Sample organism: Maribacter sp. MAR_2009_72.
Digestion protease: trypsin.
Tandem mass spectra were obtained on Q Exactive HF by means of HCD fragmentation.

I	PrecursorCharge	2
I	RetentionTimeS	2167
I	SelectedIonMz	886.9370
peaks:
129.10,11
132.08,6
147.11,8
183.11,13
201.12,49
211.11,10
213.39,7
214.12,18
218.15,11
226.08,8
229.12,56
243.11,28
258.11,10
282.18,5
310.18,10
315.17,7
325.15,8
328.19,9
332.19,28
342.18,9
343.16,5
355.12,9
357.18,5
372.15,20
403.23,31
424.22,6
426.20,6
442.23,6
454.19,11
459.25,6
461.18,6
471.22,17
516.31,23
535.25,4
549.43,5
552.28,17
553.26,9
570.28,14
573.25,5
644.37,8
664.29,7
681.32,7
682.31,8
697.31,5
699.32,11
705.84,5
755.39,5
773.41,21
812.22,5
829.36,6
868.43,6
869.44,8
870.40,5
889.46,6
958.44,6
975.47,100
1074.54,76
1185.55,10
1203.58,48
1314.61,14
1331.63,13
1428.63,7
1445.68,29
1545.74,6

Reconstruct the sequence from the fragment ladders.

The precursor's neutral mass is 1771.859 Da, given m/z 886.9370 and charge 2+.

y ladder (C-terminus first), start = water + proton (19.018):
y1 147.11: +128.09 = K
y2 218.15: +71.04 = A
y3 332.19: +114.04 = N
y4 403.23: +71.04 = A
y5 516.31: +113.08 = L/I
y6 644.37: +128.06 = Q
y7 773.41: +129.04 = E
y9 975.47: +202.06 = a gap consistent with A + M, or C + V, or D + S
y10 1074.54: +99.07 = V
y11 1203.58: +129.04 = E
y12 1331.63: +128.05 = Q
y13 1445.68: +114.05 = N
From the end of the y ladder to the whole peptide (MH+): 327.19 = a stretch that the mass alone does not identify

b ions, from the N-terminus, starting at a proton (1.007):
b2 229.12: +228.11 = a gap consistent with D + L/I, or E + V, or M + P
b3 328.19: +99.07 = V
b4 442.23: +114.04 = N
b5 570.28: +128.05 = Q
b6 699.32: +129.04 = E

So far the sequence reads [228.11]VNQEV[202.06]EQLANAK, with masses in place of the unread parts. L is written for L/I.

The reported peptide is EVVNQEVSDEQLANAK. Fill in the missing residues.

228.11: EV, 228.111 by calculation
202.06: SD, 202.059 by calculation
The whole peptide comes to 1771.859 Da, against 1771.859 measured.

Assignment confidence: firm, 99%
Fragment matches:
y(1)-H2O: 129.10
y(1): 147.11
a(2): 201.12
b(2)-H2O: 211.11
int(VN): 214.12
y(2): 218.15
b(2): 229.12
int(NQ): 243.11
int(QE): 258.11
b(3)-H2O: 310.18
y(3)-NH3: 315.17
b(3): 328.19
y(3): 332.19
int(VNQ): 342.18
int(QEV): 357.18
int(NQE): 372.15
y(4): 403.23
b(4)-H2O: 424.22
b(4): 442.23
int(VNQE): 471.22
y(5): 516.31
b(5)-H2O: 552.28
b(5)-NH3: 553.26
b(5): 570.28
y(6): 644.37
b(6)-H2O: 681.32
b(6)-NH3: 682.31
b(6): 699.32
y(7)-H2O: 755.39
y(7): 773.41
y(9)-NH3: 958.44
y(9): 975.47
y(10): 1074.54
y(11)-H2O: 1185.55
y(11): 1203.58
y(12)-NH3: 1314.61
y(12): 1331.63
y(13)-NH3: 1428.63
y(13): 1445.68